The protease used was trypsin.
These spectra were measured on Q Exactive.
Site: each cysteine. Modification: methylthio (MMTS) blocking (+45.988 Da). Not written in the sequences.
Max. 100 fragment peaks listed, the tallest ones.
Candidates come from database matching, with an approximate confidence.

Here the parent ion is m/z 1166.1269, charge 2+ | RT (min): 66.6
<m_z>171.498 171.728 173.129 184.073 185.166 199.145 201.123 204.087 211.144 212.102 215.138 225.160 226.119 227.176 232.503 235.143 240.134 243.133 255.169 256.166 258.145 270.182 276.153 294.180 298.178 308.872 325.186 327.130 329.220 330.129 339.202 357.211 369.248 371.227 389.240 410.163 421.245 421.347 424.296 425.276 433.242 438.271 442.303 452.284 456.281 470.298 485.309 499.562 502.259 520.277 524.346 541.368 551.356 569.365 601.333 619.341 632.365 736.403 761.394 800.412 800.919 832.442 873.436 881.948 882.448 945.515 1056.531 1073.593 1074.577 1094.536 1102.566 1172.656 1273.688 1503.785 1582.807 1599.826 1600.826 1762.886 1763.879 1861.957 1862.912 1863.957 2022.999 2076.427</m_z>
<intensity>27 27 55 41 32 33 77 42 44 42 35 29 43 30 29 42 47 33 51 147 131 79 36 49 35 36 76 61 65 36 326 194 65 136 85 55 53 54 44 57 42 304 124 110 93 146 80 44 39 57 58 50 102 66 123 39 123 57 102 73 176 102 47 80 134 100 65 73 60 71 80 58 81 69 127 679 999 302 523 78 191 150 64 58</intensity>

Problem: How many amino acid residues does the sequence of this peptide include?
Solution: It contains 22 residues.

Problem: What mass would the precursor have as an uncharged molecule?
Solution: 2330.239 Da, where the mass equals 2 times (m/z − 1.00728).

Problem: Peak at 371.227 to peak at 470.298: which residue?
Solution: For a gap of 99.071, the match is valine (V), with residue mass 99.068.

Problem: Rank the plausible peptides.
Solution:
#1 LSIGVVYPNDTVQLAEGSVLEK (very high, 99%)

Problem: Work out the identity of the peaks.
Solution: 173.129 [a2], 201.123 [b2], 256.166 [internal-GVV], 258.145 [y2-H2O], 270.182 [internal-IGV], 276.153 [y2], 327.130 [internal-PND], 357.211 [internal-SIGV], 369.248 [internal-IGVV], 371.227 [b4], 389.240 [y3], 442.303 [a5], 452.284 [b5-H2O], 470.298 [b5], 541.368 [a6], 551.356 [b6-H2O], 569.365 [b6], 632.365 [y6], 761.394 [y7], 800.412 [y15(2+)], 832.442 [y8], 873.436 [y16-NH3(2+)], 881.948 [y16(2+)], 882.448 [y16(2+) 13C], 945.515 [y9], 1073.593 [y10], 1172.656 [y11], 1273.688 [y12], 1582.807 [y15-NH3], 1599.826 [y15], 1600.826 [y15 13C], 1762.886 [y16], 1763.879 [y16 13C], 1861.957 [y17]

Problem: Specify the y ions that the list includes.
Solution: y2, y3, y6, y7, y8, y9, y10, y11, y12, y15, y16 and y17.

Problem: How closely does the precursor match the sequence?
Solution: The computed m/z is 1166.1257; the error is therefore +1.0 ppm.

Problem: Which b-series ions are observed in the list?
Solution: b2, b4, b5 and b6.